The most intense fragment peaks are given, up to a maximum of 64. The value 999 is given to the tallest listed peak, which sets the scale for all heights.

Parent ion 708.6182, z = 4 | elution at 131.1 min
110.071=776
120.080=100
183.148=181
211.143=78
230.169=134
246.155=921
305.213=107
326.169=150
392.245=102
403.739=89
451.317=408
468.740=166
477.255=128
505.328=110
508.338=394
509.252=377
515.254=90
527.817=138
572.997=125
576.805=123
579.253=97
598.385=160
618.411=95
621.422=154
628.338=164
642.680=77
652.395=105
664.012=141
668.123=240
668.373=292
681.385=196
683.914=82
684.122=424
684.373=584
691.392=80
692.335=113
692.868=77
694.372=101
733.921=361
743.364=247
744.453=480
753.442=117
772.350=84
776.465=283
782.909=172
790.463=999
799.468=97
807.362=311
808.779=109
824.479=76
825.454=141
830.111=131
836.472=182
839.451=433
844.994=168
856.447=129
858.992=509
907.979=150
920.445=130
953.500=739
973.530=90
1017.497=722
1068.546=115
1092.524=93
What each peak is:
mz,ion
246.155,y2 +AR
579.253,y5 +M[+15.9949]AD
692.335,y6 +I
807.362,y7 +D
920.445,y8 +L
1017.497,y9 +P
509.252,y9++
664.012,y18+++
392.245,b1 +[+304.2071]-S
505.328,b2 +I
618.411,b3 +I
576.805,b8++
782.909,b12++
839.451,b13++ +L
907.979,b14++ +H
515.254,y5-CH4SO
628.338,y6-CH4SO
743.364,y7-CH4SO
856.447,y8-CH4SO
953.500,y9-CH4SO
477.255,y9-CH4SO++
744.453,b5-H3PO4
527.817,b8-H3PO4++
733.921,b12-H3PO4++
790.463,b13-H3PO4++
858.992,b14-H3PO4++
684.122,parent-H3PO4++++
183.148,internal PL-CO
211.143,internal PL
326.169,internal PLD
110.071,immonium H
120.080,immonium F
305.213,tag ion
684.373,parent-H3PO4++++ isotope
Candidates, best first:
#1 [+304.2071]-SIIGS[+79.9663]PGRPFPALHPLDIM[+15.9949]ADAR, probability 95%
PTMs: a TMTpro tag on the N-terminus, phosphorylation on S5 and oxidation on M19
Matched intensity: 69%
Bonds covered: 13 of 22
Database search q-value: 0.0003
Observed mass: 2830.444 Da
Order not fixed by the main ion series: G4-S5, P6-R8, P9-A12, M19-D21, A22-R23

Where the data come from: Sample details: fraction: 6. Cleaved with trypsin. Ion dissociation was performed by HCD.